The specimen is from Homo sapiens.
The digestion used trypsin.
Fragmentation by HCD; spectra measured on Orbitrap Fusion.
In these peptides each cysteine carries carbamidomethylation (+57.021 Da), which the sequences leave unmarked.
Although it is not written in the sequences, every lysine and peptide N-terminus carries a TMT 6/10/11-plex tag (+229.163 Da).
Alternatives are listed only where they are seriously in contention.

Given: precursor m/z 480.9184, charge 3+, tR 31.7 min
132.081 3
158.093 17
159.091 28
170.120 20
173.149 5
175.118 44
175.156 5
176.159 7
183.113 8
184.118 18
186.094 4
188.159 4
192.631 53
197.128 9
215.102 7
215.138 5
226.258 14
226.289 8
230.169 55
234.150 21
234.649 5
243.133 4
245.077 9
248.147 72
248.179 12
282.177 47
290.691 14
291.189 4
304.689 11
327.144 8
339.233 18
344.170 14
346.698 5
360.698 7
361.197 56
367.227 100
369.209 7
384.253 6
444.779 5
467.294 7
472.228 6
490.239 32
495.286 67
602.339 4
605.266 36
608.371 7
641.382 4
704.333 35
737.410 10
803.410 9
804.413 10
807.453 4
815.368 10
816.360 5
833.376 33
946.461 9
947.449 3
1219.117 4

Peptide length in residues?
9 amino acid residues.

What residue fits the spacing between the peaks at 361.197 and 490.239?
The gap equals 129.042 and corresponds to glutamate (E), which has a residue mass of 129.043.

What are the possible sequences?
{"HQLEVDEWR": "very strong, 99%"}

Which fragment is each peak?
175.118 = y1; 361.197 = y2; 490.239 = y3; 605.266 = y4; 704.333 = y5; 833.376 = y6; 946.461 = y7; 367.227 = b1; 184.118 = b1²⁺; 495.286 = b2; 248.147 = b2²⁺; 608.371 = b3; 304.689 = b3²⁺; 737.410 = b4; 369.209 = b4²⁺; 158.093 = y1-NH3; 344.170 = y2-NH3; 472.228 = y3-H2O; 815.368 = y6-H2O; 360.698 = b4-NH3²⁺; 339.233 = a1; 467.294 = a2; 215.102 = int. VD; 215.138 = int. LE-CO; 243.133 = int. LE; 245.077 = int. DE; 159.091 = immonium W; 230.169 = tag ion

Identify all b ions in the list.
b1, b2, b3 and b4.

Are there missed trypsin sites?
Zero missed sites.